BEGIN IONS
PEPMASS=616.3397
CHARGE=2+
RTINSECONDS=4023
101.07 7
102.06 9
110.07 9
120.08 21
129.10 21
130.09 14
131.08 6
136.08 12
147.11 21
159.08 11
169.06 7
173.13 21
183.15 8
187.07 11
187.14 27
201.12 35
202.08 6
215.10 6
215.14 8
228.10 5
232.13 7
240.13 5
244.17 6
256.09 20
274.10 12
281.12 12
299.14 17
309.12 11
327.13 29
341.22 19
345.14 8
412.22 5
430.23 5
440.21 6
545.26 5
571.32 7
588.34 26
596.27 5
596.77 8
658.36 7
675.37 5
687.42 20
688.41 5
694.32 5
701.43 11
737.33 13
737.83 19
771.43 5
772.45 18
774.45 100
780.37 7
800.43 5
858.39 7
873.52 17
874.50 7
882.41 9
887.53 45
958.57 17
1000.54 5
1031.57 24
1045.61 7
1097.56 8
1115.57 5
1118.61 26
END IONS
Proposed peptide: EGSALSVRISNV
Chance of being right: 0.99
Mods: none | Mass error: +6.5 ppm | Intensity explained: 50% | Organism: Mus musculus | Observed mass: 1230.665 Da | Order not fixed by the main ion series: E1-G2, I9-S10, N11-V12
Matched peaks: a_1 (102.06), a_2 (159.08), b_2-H2O (169.06), int LS-CO (173.13), b_2 (187.07), int LS (201.12), int SN (202.08), y_2-NH3 (215.10), y_2 (232.13), b_3-H2O (256.09), b_3 (274.10), b_4-H2O (327.13), b_4 (345.14), b_5-H2O (440.21), b_6 (545.26), y_5-NH3 (571.32), y_5 (588.34), y_6 (687.42), y_7 (774.45), b_8 (800.43), y_8 (887.53), y_9 (958.57), b_10 (1000.54), y_10 (1045.61), b_11-NH3 (1097.56)

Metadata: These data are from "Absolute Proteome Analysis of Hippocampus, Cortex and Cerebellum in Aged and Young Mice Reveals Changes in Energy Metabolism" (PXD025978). Biological source: Mus musculus. Sample conditions: strain: C57BL/10J; extract: SDS lysate, MED FASP LysC and trypsin digest. Digested with trypsin. Instrument and fragmentation method: Q Exactive HF, HCD.